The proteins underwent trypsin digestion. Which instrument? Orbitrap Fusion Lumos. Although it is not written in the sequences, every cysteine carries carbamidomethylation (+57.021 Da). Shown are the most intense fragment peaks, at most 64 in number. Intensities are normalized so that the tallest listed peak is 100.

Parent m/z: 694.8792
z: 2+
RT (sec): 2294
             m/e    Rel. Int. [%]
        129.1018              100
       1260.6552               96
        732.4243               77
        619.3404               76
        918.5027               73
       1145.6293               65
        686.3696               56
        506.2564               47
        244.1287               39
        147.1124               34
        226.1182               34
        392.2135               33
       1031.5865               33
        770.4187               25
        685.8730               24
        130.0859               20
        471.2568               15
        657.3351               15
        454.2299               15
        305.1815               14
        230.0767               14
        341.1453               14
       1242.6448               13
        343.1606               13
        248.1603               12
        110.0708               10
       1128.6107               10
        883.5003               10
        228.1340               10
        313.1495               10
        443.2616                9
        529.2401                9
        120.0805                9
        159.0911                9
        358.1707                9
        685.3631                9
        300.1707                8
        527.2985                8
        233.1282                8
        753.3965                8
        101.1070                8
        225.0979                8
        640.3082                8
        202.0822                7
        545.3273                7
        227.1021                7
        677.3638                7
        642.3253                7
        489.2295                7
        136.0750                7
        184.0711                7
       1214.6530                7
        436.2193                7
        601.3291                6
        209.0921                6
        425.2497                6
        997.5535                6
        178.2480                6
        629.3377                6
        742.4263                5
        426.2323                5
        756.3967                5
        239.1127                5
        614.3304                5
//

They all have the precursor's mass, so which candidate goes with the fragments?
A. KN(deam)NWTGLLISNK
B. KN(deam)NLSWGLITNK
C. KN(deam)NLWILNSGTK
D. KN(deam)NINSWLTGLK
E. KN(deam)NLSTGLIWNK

Option C.

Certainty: 0.99
Ion assignments: a1 101.1070, y1-H2O 129.1018, y1-NH3 130.0859, y1 147.1124, immonium W 159.0911, internal NS-H2O 184.0711, internal NS 202.0822, b2-H2O 226.1182, b2-NH3 227.1021, internal NL 228.1340, internal N(deam)N 230.0767, b2 244.1287, y2 248.1603, internal LW 300.1707, y3 305.1815, b3-NH3 341.1453, internal N(deam)NL 343.1606, b3 358.1707, y4 392.2135, a4 443.2616, b4-NH3 454.2299, b4 471.2568, y5-NH3 489.2295, y5 506.2564, internal NLWI 527.2985, internal N(deam)NLW 529.2401, y6-H2O 601.3291, y6 619.3404, a5 629.3377, b5-NH3 640.3082, b5 657.3351, prec-H2O++ 685.8730, prec-NH3++ 686.3696, y7 732.4243, a6 742.4263, b6-NH3 753.3965, b6 770.4187, b7 883.5003, y8 918.5027, b8 997.5535, y9 1031.5865, y10-NH3 1128.6107, y10 1145.6293, a11 1214.6530, b11 1242.6448, y11 1260.6552